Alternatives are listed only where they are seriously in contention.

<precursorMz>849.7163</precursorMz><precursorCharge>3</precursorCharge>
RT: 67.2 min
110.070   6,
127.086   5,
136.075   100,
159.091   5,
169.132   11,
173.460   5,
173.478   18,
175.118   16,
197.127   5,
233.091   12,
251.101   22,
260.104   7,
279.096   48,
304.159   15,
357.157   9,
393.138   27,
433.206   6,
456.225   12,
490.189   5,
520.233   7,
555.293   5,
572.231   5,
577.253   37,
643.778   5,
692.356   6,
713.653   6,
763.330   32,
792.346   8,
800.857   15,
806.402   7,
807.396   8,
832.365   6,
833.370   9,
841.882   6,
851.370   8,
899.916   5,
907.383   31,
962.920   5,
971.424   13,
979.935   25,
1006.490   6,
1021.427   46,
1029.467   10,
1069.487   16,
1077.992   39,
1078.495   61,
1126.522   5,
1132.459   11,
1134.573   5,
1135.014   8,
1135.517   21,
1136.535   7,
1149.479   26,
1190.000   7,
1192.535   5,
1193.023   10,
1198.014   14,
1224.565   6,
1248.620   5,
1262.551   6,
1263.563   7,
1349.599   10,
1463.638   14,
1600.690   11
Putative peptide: YDNPVC[+57.0215]VVHNSLQNGSWGSEER
Chance of being right: 99%
Modifications: carbamidomethylation on C6
Elemental formula: C107H159N33O38S
Calculated mass: 2546.1244 Da
Precursor error: +1.0 ppm
Backbone bonds with an ion: 18 of 21
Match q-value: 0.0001
Order taken from the database: S11-L12, G15-S16
Peak identities:
- y1, 175.12
- y2, 304.16
- y3, 433.21
- y4, 520.23
- y5, 577.25
- y6, 763.33
- y8, 907.38
- y9, 1021.43
- y10, 1149.48
- y12, 1349.60
- y13, 1463.64
- y14, 1600.69
- y14(2+), 800.86
- y16(2+), 899.92
- y17(2+), 979.94
- y18(2+), 1029.47
- y19(2+), 1077.99
- y20(2+), 1135.01
- y21(2+), 1192.54
- b2, 279.10
- b3, 393.14
- b4, 490.19
- y10-17, 1132.46
- y14-17(2+), 792.35
- y17-17(2+), 971.42
- y19-17(2+), 1069.49
- b5-17, 572.23
- a2, 251.10
- PV-28 internal, 169.13
- PV internal, 197.13
- VC[+57.0215] internal, 260.10
- PVC[+57.0215] internal, 357.16
- PVC[+57.0215]V internal, 456.23
- PVC[+57.0215]VV internal, 555.29
- immonium H, 110.07
- immonium Y, 136.08
- immonium W, 159.09
- y19(2+) 13C, 1078.50

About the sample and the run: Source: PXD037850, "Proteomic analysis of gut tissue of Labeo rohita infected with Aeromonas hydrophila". Sample source (organism): Labeo rohita. Recorded for this sample: material: intestine tissue; treatment: vehicle (PBS injection); time: 48 hours post infection. The peptides come from proteins digested with trypsin. Spectra were acquired by HCD fragmentation; the instrument was Orbitrap Fusion.